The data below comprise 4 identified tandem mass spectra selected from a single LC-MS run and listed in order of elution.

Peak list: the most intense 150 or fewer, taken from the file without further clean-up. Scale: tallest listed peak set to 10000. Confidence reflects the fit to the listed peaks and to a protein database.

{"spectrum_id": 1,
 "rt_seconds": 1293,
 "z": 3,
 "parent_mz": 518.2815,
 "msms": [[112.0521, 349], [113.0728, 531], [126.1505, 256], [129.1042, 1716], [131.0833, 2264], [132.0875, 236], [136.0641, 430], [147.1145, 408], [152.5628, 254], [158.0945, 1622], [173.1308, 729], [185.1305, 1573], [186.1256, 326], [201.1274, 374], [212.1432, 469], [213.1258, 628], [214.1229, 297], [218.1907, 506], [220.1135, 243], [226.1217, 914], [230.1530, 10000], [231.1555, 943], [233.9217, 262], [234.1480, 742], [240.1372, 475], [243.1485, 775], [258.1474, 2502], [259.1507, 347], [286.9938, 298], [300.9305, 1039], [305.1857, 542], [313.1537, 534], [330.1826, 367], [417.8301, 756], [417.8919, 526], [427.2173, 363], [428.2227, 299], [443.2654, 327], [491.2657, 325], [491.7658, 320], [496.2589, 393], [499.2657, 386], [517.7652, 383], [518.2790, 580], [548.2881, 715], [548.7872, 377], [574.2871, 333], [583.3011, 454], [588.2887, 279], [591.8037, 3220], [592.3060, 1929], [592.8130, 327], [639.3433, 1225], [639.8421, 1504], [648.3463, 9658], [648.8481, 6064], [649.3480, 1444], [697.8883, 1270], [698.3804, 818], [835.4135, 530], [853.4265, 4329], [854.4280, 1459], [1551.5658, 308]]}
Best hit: EKLSNKPEQGHASK (high, 99%)
Modifications: none | Theoretical neutral mass: 1551.8005 Da | Intensity explained: 74% | Bond coverage: 9 of 13 | Protein's organism: Brochothrix thermosphacta
Ions assigned:
mz,ion
129.1042,y1-H2O
147.1145,y1
173.1308,internal LS-CO
201.1274,internal LS
230.1530,a2
231.1555,a2 isotope
234.1480,y2
240.1372,b2-H2O
243.1485,internal NK
258.1474,b2
259.1507,b2 isotope
305.1857,y3
330.1826,internal SNK
427.2173,y8^2+
443.2654,internal KLSN
491.2657,y9^2+
491.7658,y9^2+ isotope
499.2657,y5
518.2790,precursor^3+
548.2881,y10^2+
548.7872,y10^2+ isotope
591.8037,y11^2+
592.3060,y11^2+ isotope
592.8130,y11^2+ 2nd isotope
639.3433,y12-H2O^2+
639.8421,y12-H2O^2+ isotope
648.3463,y12^2+
648.8481,y12^2+ isotope
649.3480,y12^2+ 2nd isotope
835.4135,y8-H2O
853.4265,y8
854.4280,y8 isotope

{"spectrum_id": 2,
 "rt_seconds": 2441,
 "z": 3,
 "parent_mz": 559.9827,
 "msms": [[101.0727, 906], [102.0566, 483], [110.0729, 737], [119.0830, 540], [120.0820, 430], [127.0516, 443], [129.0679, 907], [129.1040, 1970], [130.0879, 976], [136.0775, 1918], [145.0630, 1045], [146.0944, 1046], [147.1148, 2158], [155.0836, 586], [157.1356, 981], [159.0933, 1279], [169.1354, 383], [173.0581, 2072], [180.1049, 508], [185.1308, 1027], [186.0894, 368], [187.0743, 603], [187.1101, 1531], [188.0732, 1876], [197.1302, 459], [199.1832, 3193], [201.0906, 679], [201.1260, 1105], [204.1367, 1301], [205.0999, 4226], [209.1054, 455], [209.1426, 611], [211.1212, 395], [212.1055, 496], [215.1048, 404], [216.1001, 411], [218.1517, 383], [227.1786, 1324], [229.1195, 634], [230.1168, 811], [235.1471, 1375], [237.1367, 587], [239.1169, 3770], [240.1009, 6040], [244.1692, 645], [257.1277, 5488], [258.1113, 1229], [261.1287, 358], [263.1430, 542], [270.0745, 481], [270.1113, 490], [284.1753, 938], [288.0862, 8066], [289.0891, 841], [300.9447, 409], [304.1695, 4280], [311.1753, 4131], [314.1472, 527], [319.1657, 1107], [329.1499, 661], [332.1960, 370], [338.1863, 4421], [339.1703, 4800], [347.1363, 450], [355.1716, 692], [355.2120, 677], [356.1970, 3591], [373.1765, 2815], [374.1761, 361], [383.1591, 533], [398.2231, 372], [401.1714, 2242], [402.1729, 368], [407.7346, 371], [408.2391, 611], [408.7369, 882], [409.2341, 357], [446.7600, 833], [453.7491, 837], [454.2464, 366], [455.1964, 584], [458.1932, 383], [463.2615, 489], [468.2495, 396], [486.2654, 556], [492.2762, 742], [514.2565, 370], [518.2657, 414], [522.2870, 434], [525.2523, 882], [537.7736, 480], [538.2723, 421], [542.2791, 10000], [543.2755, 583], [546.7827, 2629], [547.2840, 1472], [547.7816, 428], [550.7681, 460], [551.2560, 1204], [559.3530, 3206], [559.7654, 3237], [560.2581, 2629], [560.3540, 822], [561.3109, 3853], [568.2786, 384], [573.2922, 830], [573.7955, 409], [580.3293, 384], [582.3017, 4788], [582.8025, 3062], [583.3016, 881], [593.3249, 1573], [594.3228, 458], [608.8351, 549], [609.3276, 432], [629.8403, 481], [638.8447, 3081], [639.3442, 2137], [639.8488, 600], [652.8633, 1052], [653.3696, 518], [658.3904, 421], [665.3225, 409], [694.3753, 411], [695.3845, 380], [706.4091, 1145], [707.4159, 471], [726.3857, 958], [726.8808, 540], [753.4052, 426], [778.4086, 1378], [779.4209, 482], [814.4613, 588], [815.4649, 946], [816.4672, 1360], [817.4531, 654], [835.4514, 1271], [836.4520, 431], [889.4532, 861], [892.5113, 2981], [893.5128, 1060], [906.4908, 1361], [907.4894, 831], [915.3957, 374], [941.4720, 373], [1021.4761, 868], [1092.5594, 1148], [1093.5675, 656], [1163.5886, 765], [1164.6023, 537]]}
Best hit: ILM[Oxidation]AQNVPHNVLNAK (fairly high, 90%)
Modifications: oxidation on M3 | Theoretical neutral mass: 1676.9032 Da | Intensity explained: 11% | Bond coverage: 7 of 14
Ions assigned:
mz,ion
101.0727,imm. Q
110.0729,imm. H
129.1040,y1-H2O
130.0879,y1-NH3
147.1148,y1
199.1832,a2
201.1260,y2-NH3
218.1517,y2
227.1786,b2
332.1960,y3
446.7600,y8^2+
522.2870,y14^3+
608.8351,y11-NH3^2+
652.8633,y12^2+
653.3696,y12^2+ isotope
726.3857,y13^2+
726.8808,y13^2+ isotope
892.5113,y8
893.5128,y8 isotope

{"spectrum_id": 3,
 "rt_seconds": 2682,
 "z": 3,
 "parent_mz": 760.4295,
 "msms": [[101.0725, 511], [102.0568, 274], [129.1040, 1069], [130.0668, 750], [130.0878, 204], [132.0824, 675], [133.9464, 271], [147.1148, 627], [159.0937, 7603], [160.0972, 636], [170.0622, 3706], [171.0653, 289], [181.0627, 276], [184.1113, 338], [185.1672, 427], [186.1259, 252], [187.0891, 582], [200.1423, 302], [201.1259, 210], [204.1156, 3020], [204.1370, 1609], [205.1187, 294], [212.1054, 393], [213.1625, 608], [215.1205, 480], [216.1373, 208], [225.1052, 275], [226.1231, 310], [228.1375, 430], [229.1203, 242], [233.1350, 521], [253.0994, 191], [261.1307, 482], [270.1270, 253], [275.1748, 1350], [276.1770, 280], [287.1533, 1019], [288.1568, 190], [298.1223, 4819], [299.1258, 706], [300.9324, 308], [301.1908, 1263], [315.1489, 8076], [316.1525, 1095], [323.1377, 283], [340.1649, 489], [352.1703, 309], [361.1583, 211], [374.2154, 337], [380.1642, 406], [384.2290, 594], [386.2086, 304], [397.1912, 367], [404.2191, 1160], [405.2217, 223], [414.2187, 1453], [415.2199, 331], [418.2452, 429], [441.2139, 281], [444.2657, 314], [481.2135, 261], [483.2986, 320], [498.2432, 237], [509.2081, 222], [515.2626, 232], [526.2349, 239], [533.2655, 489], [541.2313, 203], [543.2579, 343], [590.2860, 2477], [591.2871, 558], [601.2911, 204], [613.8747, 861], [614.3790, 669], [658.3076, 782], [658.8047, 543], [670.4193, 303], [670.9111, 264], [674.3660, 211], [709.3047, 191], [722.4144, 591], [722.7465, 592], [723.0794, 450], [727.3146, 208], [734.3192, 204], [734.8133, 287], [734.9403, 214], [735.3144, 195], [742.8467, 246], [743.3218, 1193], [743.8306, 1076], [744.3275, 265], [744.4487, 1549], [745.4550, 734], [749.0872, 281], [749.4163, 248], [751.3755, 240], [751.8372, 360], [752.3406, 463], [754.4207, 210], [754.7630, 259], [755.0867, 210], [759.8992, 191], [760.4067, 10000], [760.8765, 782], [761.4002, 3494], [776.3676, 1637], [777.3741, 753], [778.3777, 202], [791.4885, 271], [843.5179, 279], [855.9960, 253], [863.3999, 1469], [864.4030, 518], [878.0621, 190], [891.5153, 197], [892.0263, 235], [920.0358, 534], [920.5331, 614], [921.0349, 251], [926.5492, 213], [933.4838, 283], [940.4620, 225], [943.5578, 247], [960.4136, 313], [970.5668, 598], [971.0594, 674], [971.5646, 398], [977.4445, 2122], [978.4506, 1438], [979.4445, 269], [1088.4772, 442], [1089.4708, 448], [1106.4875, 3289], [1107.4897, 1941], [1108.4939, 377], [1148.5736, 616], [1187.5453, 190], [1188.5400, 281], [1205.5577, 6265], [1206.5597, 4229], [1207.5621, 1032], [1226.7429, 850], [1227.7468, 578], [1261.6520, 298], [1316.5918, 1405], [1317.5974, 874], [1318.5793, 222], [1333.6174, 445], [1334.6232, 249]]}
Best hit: NPQTGAEIEIPASKVPAFKPGK (fairly high, 90%)
Modifications: none | Theoretical neutral mass: 2278.2321 Da | Intensity explained: 15% | Bond coverage: 15 of 21 | Protein's organism: Leuconostoc gelidum
Ions assigned:
mz,ion
101.0725,imm. Q
102.0568,imm. E
129.1040,y1-H2O
130.0878,y1-NH3
147.1148,y1
184.1113,a2
186.1259,y2-H2O
204.1370,y2
212.1054,b2
301.1908,y3
323.1377,b3-NH3
340.1649,b3
441.2139,b4
481.2135,b5-NH3
498.2432,b5
613.8747,y12^2+
614.3790,y12^2+ isotope
670.4193,y13^2+
722.4144,y21^3+
722.7465,y21^3+ isotope
723.0794,y21^3+ 2nd isotope
734.9403,y14^2+
744.4487,y7
745.4550,y7 isotope
754.4207,precursor-H2O^3+
791.4885,y15^2+
843.5179,y8
855.9960,y16^2+
891.5153,y17^2+
920.0358,y18^2+
920.5331,y18^2+ isotope
921.0349,y18^2+ 2nd isotope
970.5668,y19^2+
1226.7429,y12
1227.7468,y12 isotope
Further peaks fit a co-eluting peptide: WQVENSWGEEAGK [z=2] - y3 275.1748, b2 315.1489, y4 404.2191, b3 414.2187, y5 533.2655, y6 590.2860, y7 776.3676, y8 863.3999, y9 977.4445, y10 1106.4875, y11 1205.5577, y12 1333.6174

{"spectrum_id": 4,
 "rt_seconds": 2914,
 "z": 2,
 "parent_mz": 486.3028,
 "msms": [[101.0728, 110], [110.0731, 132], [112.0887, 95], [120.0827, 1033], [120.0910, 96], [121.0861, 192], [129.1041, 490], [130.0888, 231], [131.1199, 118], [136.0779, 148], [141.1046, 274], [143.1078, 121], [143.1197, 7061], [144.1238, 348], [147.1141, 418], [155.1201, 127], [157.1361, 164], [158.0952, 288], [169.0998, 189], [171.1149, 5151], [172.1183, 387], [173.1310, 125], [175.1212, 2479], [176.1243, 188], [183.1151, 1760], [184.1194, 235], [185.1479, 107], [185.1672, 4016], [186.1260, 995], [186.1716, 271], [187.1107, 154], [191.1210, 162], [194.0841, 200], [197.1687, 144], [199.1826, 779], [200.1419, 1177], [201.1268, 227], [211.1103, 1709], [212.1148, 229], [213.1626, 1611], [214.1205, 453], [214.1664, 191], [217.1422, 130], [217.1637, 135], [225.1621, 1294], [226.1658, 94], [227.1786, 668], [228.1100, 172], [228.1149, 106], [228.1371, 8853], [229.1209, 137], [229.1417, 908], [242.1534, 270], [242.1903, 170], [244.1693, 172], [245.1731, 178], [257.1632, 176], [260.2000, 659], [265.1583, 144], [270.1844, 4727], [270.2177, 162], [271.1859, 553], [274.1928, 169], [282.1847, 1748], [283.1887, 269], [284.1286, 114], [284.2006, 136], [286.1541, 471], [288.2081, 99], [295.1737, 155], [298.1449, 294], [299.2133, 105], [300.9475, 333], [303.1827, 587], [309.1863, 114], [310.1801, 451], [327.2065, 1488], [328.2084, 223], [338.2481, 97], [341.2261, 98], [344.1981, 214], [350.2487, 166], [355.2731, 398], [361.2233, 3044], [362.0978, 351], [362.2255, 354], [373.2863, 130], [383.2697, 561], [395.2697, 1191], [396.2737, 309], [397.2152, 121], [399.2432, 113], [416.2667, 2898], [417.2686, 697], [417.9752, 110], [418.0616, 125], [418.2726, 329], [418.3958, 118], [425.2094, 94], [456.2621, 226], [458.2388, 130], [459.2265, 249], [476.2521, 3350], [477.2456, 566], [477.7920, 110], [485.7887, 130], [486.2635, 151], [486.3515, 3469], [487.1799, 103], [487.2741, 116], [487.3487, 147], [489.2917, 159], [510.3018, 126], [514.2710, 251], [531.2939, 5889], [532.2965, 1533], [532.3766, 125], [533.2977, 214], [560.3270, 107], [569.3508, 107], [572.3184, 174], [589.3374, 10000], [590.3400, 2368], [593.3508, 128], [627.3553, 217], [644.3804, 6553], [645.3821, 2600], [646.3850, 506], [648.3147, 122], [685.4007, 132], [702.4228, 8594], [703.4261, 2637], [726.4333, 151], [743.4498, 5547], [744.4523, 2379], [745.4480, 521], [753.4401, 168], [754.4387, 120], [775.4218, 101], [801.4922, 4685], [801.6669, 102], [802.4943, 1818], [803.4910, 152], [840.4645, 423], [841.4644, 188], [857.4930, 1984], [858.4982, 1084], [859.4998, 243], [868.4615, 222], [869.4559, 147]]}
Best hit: GIVIIDSVR (high, 99%)
Modifications: none | Theoretical neutral mass: 970.5811 Da | Intensity explained: 48% | Bond coverage: 7 of 8 | Protein's organism: Leuconostoc gelidum
Ions assigned:
mz,ion
112.0887,imm. R-NH3
143.1197,a2
144.1238,a2 isotope
158.0952,y1-NH3
169.0998,internal SV-H2O
171.1149,b2
172.1183,b2 isotope
175.1212,y1
176.1243,y1 isotope
185.1672,internal IV-CO
186.1716,internal IV-CO isotope
187.1107,internal SV
199.1826,internal II-CO
201.1268,internal ID-CO
213.1626,internal IV
214.1664,internal IV isotope
227.1786,internal II
229.1209,internal ID
242.1903,a3
257.1632,y2-NH3
270.1844,b3
271.1859,b3 isotope
274.1928,y2
295.1737,y5^2+
344.1981,y3-NH3
355.2731,a4
361.2233,y3
362.2255,y3 isotope
383.2697,b4
458.2388,y4-H2O
459.2265,y4-NH3
476.2521,y4
477.7920,precursor-NH3^2+
589.3374,y5
590.3400,y5 isotope
685.4007,y6-NH3
702.4228,y6
703.4261,y6 isotope
801.4922,y7
802.4943,y7 isotope
803.4910,y7 2nd isotope
Further peaks fit a co-eluting peptide: LNVLDLQR [z=2] - b2 228.1371, y2 303.1827, b3 327.2065, y3 416.2667, y4 531.2939, y5 644.3804, y6 743.4498, y7 857.4930

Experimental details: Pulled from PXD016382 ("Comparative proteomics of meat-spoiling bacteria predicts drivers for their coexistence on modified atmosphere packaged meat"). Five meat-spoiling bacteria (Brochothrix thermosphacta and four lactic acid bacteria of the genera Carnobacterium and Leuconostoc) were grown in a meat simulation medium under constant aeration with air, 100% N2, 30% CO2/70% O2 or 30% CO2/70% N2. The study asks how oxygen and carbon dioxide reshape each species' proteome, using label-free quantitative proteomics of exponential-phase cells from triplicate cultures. The sample: material: bacterial cells; medium: meat simulation medium; time: exponential growth phase. Digestion protease: trypsin. The peptide ions were fragmented by HCD; the mass spectrometer was Q Exactive HF-X.